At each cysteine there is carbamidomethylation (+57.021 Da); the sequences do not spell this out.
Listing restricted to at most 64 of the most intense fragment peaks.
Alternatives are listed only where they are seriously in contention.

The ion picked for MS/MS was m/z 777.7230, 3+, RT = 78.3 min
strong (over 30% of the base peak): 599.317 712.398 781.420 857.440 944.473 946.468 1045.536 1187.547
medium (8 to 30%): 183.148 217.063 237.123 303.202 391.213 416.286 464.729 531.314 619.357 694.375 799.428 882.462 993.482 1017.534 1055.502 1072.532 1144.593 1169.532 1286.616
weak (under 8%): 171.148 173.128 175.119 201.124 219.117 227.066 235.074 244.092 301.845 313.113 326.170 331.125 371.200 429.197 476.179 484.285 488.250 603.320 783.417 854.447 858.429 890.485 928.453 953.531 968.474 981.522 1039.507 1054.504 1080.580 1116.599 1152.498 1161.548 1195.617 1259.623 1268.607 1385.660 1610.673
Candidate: RVDIDLSM(+15.99)VVDQSYYDLGVK, probability 99%
PTMs: oxidation on M8 | Error: +0.3 ppm | Matched intensity: 85% | Backbone bonds with an ion: 15 of 19 | Protein match: Histidine kinase group protein (SMACR_02891, A0A8S8ZH53) | Residues: 1046-1065 | Taxon: Sordaria macrospora
Assigned peaks: 303.20 y3 | 416.29 y4 | 531.31 y5 | 694.38 y6 | 857.44 y7 | 944.47 y8 | 1072.53 y9 | 1187.55 y10 | 1286.62 y11 | 371.20 b3 | 484.29 b4 | 599.32 b5 | 712.40 b6 | 799.43 b7 | 946.47 b8 | 1045.54 b9 | 1144.59 b10 | 1259.62 b11 | 1054.50 y9-18 | 1055.50 y9-17 | 1169.53 y10-18 | 1268.61 y11-18 | 781.42 b7-18 | 391.21 b7-18^2+ | 882.46 b8-64 | 928.45 b8-18 | 464.73 b8-18^2+ | 1017.53 a9 | 1116.60 a10 | 173.13 internal LS-28 | 201.12 internal LS | 217.06 internal SM(+15.99)-18 | 235.07 internal SM(+15.99) | 244.09 internal DQ | 313.11 internal DQS-18 | 331.13 internal DQS

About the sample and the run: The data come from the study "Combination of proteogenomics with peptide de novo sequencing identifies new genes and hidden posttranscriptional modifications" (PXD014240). Organism(s): Sordaria macrospora. Sample conditions: strain: R19027 (wild type); genotype: wild type; genome: PRJNA391581; material: mycelium; time: 7 days; medium: BMM liquid medium; method: trypsin digestion, pH 8. Digestion protease: trypsin.